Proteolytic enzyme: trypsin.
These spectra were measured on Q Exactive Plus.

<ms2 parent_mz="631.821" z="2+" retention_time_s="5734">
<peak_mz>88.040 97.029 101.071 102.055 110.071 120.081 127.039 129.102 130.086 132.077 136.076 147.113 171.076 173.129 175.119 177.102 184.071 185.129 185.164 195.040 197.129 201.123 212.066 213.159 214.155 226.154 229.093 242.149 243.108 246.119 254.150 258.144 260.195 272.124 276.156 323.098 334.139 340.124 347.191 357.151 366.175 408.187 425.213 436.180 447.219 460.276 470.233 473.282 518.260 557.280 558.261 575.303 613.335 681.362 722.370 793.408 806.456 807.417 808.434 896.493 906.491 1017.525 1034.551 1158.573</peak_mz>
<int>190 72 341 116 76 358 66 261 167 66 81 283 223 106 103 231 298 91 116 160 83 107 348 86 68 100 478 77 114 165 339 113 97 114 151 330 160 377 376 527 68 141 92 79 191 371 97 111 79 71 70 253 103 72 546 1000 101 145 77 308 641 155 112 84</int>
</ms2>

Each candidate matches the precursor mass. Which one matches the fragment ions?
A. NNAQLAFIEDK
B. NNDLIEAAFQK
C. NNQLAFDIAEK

C, which is NNQLAFDIAEK. b and y ions with a match: 4 for A, 4 for B and 12 for C.

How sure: very strong
Peak labels: 793.408: y7 | 906.491: y8 | 722.370: y6 | 357.151: b3 | 229.093: b2 | 340.124: b3-NH3 | 347.191: y3 | 460.276: y4 | 120.081: Imm-F | 212.066: b2-NH3 | 101.071: Imm-Q | 147.113: y1 | 129.102: y1-H2O | 575.303: y5 | 88.040: Imm-D | 130.086: y1-NH3 | 334.139: internal AFD | 1017.525: y9-NH3 | 276.156: y2 | 102.055: Imm-E | 243.108: internal NQ | 258.144: y2-H2O | 1034.551: y9 | 470.233: b4 | 185.129: internal LA | 242.149: internal QL | 214.155: internal QL-CO